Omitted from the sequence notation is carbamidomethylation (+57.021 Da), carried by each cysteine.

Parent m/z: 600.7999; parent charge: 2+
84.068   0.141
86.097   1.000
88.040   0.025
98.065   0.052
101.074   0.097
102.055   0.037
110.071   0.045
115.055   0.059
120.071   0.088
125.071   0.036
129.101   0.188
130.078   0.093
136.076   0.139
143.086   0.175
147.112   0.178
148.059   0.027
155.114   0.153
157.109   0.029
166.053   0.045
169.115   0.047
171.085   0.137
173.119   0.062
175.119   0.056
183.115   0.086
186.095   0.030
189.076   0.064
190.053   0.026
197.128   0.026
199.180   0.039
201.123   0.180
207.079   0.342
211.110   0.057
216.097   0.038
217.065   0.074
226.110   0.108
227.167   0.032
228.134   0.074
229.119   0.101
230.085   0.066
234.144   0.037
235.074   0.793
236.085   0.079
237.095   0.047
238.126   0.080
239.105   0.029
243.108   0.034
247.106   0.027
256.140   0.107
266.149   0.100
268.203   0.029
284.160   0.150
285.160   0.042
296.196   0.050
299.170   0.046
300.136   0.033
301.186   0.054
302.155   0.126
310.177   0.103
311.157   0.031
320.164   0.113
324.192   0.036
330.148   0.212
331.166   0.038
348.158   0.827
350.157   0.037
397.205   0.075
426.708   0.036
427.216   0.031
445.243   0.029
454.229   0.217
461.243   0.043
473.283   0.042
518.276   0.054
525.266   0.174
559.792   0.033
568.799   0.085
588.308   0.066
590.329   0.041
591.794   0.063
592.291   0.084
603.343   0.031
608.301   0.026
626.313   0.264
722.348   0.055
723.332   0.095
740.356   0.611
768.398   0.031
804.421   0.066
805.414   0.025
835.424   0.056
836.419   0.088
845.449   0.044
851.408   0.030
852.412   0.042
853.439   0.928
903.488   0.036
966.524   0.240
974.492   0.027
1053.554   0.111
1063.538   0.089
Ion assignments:
147.112  y1 +K
310.177  y2 +Y
397.205  y3 +S
454.229  y4 +G
525.266  y5 +A
626.313  y6 +T
740.356  y7 +N
853.439  y8 +L
966.524  y9 +I
1053.554  y10 +S
235.074  b2 +M(+15.99)S
348.158  b3 +I
461.243  b4 +L
129.101  y1-H2O
608.301  y6-H2O
722.348  y7-H2O
723.332  y7-NH3
835.424  y8-H2O
836.419  y8-NH3
518.276  y10-H2O++
217.065  b2-H2O
284.160  b3-CH4SO
330.148  b3-H2O
207.079  a2
320.164  a3
568.799  parent-CH4SO++
591.794  parent-H2O++
592.291  parent-NH3++
183.115  int SI-H2O
201.123  int SI
216.097  int NT
228.134  int LN
86.097  imm. L/I
136.076  imm. Y
Peptide call: M(+15.99)SILNTAGSYK (almost certain, 99%)
Modified residues: oxidation on M1
Chemical formula: C51H85N13O18S
Precursor mass error: -0.3 ppm
Share of listed intensity explained: 68%
Precursor neutral mass: 1199.585 Da
Residues whose order the peaks leave open: none

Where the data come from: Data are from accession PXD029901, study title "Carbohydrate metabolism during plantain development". The sample under study is from Musa AAB Group. Fruit pulp proteomes of two plantain banana cultivars were followed from bunch emergence to maturity to study starch and sugar synthesis and breakdown. Five plants per cultivar were sampled repeatedly, one fruit per plant, at successive weeks after bunch emergence (6 to 12 weeks analysed by proteomics), combined with metabolite quantification and flux modelling. Sample conditions: material: fruit pulp; extract: phenol extraction, ammonium acetate precipitation, tryptic digest. enzyme=trypsin. For these measurements the instrument was Q Exactive.